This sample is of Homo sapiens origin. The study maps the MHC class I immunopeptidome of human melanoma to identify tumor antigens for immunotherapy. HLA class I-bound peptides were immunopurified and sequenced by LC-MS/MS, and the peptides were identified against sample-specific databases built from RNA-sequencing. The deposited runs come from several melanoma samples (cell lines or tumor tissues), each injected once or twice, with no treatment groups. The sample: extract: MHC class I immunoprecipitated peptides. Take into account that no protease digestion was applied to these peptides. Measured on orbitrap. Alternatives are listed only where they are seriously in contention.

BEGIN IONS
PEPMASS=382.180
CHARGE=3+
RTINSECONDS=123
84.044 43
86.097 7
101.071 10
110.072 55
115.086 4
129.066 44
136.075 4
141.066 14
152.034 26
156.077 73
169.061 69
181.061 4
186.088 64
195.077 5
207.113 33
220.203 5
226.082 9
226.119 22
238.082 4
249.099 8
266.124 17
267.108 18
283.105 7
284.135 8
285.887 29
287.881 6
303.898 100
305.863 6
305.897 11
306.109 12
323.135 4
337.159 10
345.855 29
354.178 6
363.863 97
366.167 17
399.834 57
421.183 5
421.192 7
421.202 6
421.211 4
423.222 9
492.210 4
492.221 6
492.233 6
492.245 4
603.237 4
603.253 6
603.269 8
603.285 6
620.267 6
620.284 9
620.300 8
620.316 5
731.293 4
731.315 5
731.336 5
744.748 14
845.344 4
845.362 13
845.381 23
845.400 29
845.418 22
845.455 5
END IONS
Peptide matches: {"GQNPQQAHQH": 0.99}
Modifications: none; Share of listed intensity explained: 40%; Backbone bonds with an ion: 7 of 9; Species: Homo sapiens; Observed mass: 1143.518 Da; Stretches of unproven order: G1-Q2, P4-Q5
Ion assignments: 84.044 [immonium Q-NH3]; 101.071 [immonium Q]; 110.072 [immonium H]; 156.077 [y1]; 169.061 [b2-NH3]; 186.088 [b2]; 266.124 [y2-H2O]; 267.108 [y2-NH3]; 283.105 [b3-NH3]; 284.135 [y2]; 337.159 [internal QAH]; 354.178 [internal PQQ]; 366.167 [y6-NH3 2+]; 421.192 [y3]; 492.233 [y4]; 603.269 [y5-NH3]; 620.284 [y5]; 731.315 [y6-NH3]; 845.400 [y7]